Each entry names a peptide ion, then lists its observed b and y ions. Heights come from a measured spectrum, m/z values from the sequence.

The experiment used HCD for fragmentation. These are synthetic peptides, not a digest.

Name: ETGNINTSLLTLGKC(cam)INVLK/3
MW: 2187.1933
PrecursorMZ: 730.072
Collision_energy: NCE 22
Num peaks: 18
147.113 1 y1
231.098 4 b2
260.197 1 y2
402.162 2 b4
466.273 2 y8^2+
515.246 2 b5
522.815 2 y9^2+
573.339 5 y10^2+
629.881 3 y11^2+
686.423 5 y12^2+
780.463 28 y14^2+
837.485 100 y15^2+
894.027 30 y16^2+
915.475 1 b17^2+
931.539 1 y8
951.048 4 y17^2+
979.559 35 y18^2+
1030.083 1 y19^2+

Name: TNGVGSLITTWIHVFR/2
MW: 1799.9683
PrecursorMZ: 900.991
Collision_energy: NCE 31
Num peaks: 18
175.119 80 y1
216.098 17 b2
273.119 56 b3
322.187 15 y2
372.188 12 b4
421.256 10 y3
530.290 8 y8^2+
558.315 25 y4
671.399 20 y5
857.478 20 y6
958.526 31 y7
1059.573 100 y8
1172.657 70 y9
1285.742 24 y10
1372.774 16 y11
1380.727 9 b13
1429.795 75 y12
1585.885 9 y14

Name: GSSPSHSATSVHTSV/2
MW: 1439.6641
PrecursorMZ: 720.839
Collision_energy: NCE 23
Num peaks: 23
306.166 7 y3
443.225 25 y4
513.254 3 y10^2+
542.293 4 y5
553.237 9 b6
568.260 57 b12^2+
605.297 47 y12^2+
618.784 100 b13^2+
629.325 6 y6
640.269 11 b7
648.813 19 y13^2+
662.300 50 b14^2+
711.306 7 b8
730.373 6 y7
801.410 6 y8
812.353 6 b9
888.442 10 y9
899.385 4 b10
998.454 26 b11
1025.501 4 y10
1112.533 2 y11
1135.513 9 b12
1209.586 5 y12

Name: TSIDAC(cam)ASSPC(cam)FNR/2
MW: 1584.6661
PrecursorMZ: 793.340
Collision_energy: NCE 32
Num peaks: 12
175.119 15 y1
189.087 33 b2
289.162 22 y2
417.198 28 b4
488.235 17 b5
693.314 100 y5
780.346 54 y6
867.378 84 y7
938.415 70 y8
1098.446 89 y9
1169.483 41 y10
1284.510 62 y11